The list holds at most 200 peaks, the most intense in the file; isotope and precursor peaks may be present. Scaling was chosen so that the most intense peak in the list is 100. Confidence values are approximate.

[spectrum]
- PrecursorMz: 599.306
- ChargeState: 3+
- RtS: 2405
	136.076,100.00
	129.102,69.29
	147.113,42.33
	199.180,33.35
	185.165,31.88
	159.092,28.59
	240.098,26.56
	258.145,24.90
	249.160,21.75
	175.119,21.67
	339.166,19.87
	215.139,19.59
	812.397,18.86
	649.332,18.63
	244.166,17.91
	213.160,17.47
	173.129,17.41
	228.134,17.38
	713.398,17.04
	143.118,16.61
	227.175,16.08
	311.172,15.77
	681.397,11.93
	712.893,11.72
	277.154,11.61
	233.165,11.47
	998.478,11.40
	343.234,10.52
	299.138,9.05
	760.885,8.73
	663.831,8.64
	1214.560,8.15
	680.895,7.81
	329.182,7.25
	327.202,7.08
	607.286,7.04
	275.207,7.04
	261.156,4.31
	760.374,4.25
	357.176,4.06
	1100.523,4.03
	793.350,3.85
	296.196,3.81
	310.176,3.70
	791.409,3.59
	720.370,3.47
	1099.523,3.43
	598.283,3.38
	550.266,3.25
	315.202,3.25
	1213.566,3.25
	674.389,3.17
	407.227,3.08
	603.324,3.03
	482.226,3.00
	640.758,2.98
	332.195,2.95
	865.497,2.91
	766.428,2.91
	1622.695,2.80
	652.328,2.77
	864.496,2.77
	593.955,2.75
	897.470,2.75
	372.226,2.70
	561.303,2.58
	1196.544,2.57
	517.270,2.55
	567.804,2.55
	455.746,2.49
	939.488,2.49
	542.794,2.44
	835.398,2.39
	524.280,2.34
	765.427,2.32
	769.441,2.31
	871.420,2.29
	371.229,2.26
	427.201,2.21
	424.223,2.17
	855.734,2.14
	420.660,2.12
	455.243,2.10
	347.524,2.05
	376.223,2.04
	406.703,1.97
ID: EQVIINTWYGGEMKK (prob. 99%)
Modified residues: none
Share of listed intensity explained: 44%
Annotated peaks: y1-H2O (129.102) | Imm-Y (136.076) | y1 (147.113) | Imm-W (159.092) | b2-H2O (240.098) | y2 (275.207) | a3 (329.182) | b3-H2O (339.166) | b3 (357.176) | y7++ (406.703) | y9++ (550.266) | y10++ (607.286) | y6 (649.332) | y11++ (663.831) | y12++ (720.370) | y7 (812.397) | y8 (998.478) | y9 (1099.523) | y9 isotope (1100.523) | y10-NH3 (1196.544) | y10 (1213.566)

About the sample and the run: Peptides were generated by digestion with trypsin. Tandem mass spectra were obtained on Q Exactive HF.